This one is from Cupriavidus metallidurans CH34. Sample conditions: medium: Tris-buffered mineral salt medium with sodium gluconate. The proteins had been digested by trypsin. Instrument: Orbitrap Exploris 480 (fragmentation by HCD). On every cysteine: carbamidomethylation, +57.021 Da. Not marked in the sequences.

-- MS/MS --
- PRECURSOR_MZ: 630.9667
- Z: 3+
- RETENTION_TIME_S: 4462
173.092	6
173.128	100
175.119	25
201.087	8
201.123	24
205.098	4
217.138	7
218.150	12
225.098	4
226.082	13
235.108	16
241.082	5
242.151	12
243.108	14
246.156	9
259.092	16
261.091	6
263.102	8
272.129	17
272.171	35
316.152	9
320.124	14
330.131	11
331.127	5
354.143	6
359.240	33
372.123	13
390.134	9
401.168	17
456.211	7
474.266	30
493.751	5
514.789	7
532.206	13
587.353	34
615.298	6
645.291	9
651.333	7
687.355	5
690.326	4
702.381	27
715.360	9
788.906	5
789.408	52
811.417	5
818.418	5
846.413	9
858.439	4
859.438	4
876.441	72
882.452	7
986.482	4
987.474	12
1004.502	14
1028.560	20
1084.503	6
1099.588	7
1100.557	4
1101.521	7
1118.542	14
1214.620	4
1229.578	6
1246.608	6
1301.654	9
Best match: AAEEMLQNQSSDLDLAR, 0.99
Mods: none | Elemental formula: C76H127N23O31S | Calculated monoisotopic mass: 1889.8789 Da | Share of listed intensity explained: 56% | Cleavages seen: 13 of 16 | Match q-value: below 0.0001 | From protein: ATP synthase epsilon chain (atpC, Q1LHL1) | Residues: 100-116 | Protein's organism: Cupriavidus metallidurans | Observed mass: 1889.878 Da | Stretches of unproven order: A1-E4
Fragment ions: internal-AE-CO at 173.092, y1 at 175.119, internal-AE at 201.087, internal-EE-H2O at 241.082, internal-LQ at 242.151, internal-QN at 243.108, y2 at 246.156, internal-EE at 259.092, internal-EM at 261.091, internal-AEE at 330.131, y3 at 359.240, internal-EEM-H2O at 372.123, internal-EEM at 390.134, b4 at 401.168, y4 at 474.266, y9-H2O^2+ at 493.751, b5 at 532.206, y5 at 587.353, y11-NH3^2+ at 615.298, b6 at 645.291, y6 at 702.381, y7 at 789.408, y8-H2O at 858.439, y8-H2O isotope at 859.438, y8 at 876.441, y9-H2O at 986.482, y9-NH3 at 987.474, y9 at 1004.502, y10-NH3 at 1101.521, y10 at 1118.542, y11-NH3 at 1229.578, y11 at 1246.608
Another precursor seems to contribute: TVDFGASDAPLKDDELAK [z=3] - b2 at 201.123, y2 at 218.150, b3 at 316.152, y6 at 690.326, y9 at 1028.560, y11 at 1214.620, y12 at 1301.654